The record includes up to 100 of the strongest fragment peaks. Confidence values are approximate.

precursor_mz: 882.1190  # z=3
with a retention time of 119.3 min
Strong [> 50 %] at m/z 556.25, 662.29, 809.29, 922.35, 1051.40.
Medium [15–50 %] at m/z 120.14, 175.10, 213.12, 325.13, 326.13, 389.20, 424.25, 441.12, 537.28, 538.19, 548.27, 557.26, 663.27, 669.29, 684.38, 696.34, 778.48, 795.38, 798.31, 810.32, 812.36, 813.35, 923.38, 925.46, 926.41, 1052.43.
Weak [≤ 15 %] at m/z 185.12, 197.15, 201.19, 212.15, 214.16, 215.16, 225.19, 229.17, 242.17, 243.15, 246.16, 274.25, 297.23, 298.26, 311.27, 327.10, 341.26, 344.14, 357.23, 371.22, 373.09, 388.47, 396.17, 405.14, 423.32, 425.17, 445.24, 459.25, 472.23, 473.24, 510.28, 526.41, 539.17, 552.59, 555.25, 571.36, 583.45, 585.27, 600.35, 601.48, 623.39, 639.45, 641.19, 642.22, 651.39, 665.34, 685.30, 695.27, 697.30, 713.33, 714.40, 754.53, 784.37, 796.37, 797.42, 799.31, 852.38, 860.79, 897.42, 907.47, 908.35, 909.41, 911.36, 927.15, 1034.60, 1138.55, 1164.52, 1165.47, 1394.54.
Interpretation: QLFPNLVIPDLDDIELFNC[Carbamidomethyl]NVR
Reliability: 99%
Lower-ranked matches: none found
Monoisotopic mass: 2643.3367 Da
Precursor error: -0.6 ppm
Explained intensity: 49%
Cleavages seen: 16 of 21
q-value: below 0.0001
Protein: Uncharacterized protein (SPN3US_0004, G5DE97)
Residues: 95-116
Measured neutral mass: 2643.335 Da
Residues the ladder does not order: Q1-L2, P4-N5, P9-D10, C19-N20
Assignments: {"120.14": "imm(F)", "175.10": "y1", "242.17": "b2", "274.25": "y2", "389.20": "b3", "405.14": "y6 2+", "548.27": "y4", "600.35": "b5", "662.29": "y5", "663.27": "y5 isotope", "695.27": "b6-H2O", "696.34": "b6-NH3", "697.30": "b6-NH3 isotope", "713.33": "b6", "754.53": "y12 2+", "784.37": "a7", "795.38": "b7-NH3", "796.37": "b7-NH3 isotope", "809.29": "y6", "810.32": "y6 isotope", "812.36": "b7", "813.35": "b7 isotope", "860.79": "y14 2+", "907.47": "b8-H2O", "922.35": "y7", "923.38": "y7 isotope", "925.46": "b8", "926.41": "b8 isotope", "1051.40": "y8", "1052.43": "y8 isotope", "1164.52": "y9", "1394.54": "y11"}

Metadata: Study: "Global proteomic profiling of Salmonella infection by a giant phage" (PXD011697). The sample is from Salmonella phage SPN3US. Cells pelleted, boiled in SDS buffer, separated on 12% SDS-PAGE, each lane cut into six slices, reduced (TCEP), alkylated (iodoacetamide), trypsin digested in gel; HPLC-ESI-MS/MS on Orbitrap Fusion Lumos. The sample: material: cells; medium: M9CA medium with glucose. Protease: trypsin. Measurements were performed with Orbitrap Fusion Lumos as the instrument. Fragment m/z values are accurate only to about 0.5.